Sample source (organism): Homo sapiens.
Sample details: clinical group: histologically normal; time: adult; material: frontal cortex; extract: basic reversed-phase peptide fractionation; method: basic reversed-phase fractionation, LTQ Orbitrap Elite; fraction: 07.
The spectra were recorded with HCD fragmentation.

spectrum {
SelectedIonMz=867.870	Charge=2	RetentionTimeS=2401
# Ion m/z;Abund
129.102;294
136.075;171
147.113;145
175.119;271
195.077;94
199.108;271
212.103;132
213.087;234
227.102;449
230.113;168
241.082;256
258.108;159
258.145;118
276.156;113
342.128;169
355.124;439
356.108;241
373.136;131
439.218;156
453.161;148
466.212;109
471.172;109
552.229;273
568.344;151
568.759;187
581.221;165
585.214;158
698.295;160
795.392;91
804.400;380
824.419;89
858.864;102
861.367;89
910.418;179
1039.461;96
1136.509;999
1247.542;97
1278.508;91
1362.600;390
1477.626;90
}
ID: QEDPEPEDENLYEK
Confidence: 99%
Molecular formula: C73H107N17O32
Bonds covered: 9 of 13
Species: Homo sapiens
Observed mass: 1733.725 Da
Residues whose order the peaks leave open: Q1-E2, P4-E5, E9-L11
Assignments: 1136.509: y(9), 227.102: int. PE, 355.124: b(3)-H2O, 1362.600: y(11), 129.102: y(1)-H2O, 199.108: int. PE-CO, 241.082: b(2)-NH3, 356.108: b(3)-NH3, 213.087: int. DP, 568.759: y(9)++, 910.418: y(7), 136.075: immonium Y, 342.128: int. EDP, 230.113: a(2), 581.221: b(5)-H2O, 698.295: int. PEDENL, 258.108: b(2), 585.214: int. PEDEN, 439.218: y(3), 453.161: b(4)-NH3, 147.113: y(1), 373.136: b(3), 258.145: y(2)-H2O, 276.156: y(2), 471.172: int. EDPE, 858.864: p-H2O++, 1247.542: y(10)-H2O, 1039.461: y(8), 1278.508: b(11)-H2O, 795.392: y(6), 1477.626: y(12)